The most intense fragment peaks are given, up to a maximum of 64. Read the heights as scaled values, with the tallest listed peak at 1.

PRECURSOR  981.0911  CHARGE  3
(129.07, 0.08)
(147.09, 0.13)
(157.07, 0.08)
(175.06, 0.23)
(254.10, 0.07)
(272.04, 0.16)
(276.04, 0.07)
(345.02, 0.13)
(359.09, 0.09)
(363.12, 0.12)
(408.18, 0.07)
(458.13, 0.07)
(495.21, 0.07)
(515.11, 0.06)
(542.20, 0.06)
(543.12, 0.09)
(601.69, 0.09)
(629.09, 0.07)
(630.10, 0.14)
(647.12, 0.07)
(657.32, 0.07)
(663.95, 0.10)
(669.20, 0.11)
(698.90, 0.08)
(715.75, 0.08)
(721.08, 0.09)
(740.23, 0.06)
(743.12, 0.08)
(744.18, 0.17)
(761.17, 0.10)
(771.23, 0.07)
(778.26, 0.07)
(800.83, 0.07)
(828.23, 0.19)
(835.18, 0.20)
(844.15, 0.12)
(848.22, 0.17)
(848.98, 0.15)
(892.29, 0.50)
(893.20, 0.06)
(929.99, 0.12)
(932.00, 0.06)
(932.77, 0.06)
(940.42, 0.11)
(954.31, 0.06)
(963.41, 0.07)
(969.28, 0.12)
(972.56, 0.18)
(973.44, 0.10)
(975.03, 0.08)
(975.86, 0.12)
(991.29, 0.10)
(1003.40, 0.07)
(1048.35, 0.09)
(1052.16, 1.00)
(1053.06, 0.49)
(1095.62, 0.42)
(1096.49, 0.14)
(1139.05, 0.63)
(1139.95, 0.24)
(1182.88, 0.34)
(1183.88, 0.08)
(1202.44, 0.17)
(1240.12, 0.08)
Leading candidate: SSN(deam)SSNSSSPFYRPEPSSSTNASSSSSSK - 70%; SSNSSN(deam)SSSPFYRPEPSSSTNASSSSSSK - 20%
The peaks do not settle the modification site.
Protein match: Integrator complex subunit 12 (IntS12, Q9VBB3); Location: 225-253; Species: Drosophila melanogaster; Neutral mass: 2940.251 Da
Ions assigned for the first candidate:
(129.07, 0.08) y1-H2O
(147.09, 0.13) y1
(157.07, 0.08) b2-H2O
(175.06, 0.23) b2
(254.10, 0.07) ?
(272.04, 0.16) b3-H2O
(276.04, 0.07) ?
(345.02, 0.13) ?
(359.09, 0.09) b4-H2O
(363.12, 0.12) ?
(408.18, 0.07) y4
(458.13, 0.07) ?
(495.21, 0.07) y5
(515.11, 0.06) ?
(542.20, 0.06) ?
(543.12, 0.09) ?
(601.69, 0.09) ?
(629.09, 0.07) ?
(630.10, 0.14) ?
(647.12, 0.07) b7-H2O
(657.32, 0.07) y14(2+)
(663.95, 0.10) ?
(669.20, 0.11) y7
(698.90, 0.08) ?
(715.75, 0.08) ?
(721.08, 0.09) ?
(740.23, 0.06) y8
(743.12, 0.08) ?
(744.18, 0.17) ?
(761.17, 0.10) ?
(771.23, 0.07) ?
(778.26, 0.07) ?
(800.83, 0.07) ?
(828.23, 0.19) ?
(835.18, 0.20) ?
(844.15, 0.12) ?
(848.22, 0.17) y17(2+)
(848.98, 0.15) ?
(892.29, 0.50) ?
(893.20, 0.06) ?
(929.99, 0.12) y18(2+)
(932.00, 0.06) ?
(932.77, 0.06) ?
(940.42, 0.11) ?
(954.31, 0.06) ?
(963.41, 0.07) ?
(969.28, 0.12) ?
(972.56, 0.18) ?
(973.44, 0.10) ?
(975.03, 0.08) ?
(975.86, 0.12) ?
(991.29, 0.10) ?
(1003.40, 0.07) y19(2+)
(1048.35, 0.09) ?
(1052.16, 1.00) y20(2+)
(1053.06, 0.49) ?
(1095.62, 0.42) y21(2+)
(1096.49, 0.14) ?
(1139.05, 0.63) y22(2+)
(1139.95, 0.24) ?
(1182.88, 0.34) y23(2+)
(1183.88, 0.08) ?
(1202.44, 0.17) ?
(1240.12, 0.08) ?

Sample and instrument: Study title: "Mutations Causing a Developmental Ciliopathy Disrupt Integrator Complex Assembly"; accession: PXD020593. The study's record names Drosophila melanogaster and Homo sapiens. The proteins had been digested by trypsin. The experiment used Orbitrap Fusion as its mass spectrometer. The fragment scans are low resolution (about ±0.5 m/z).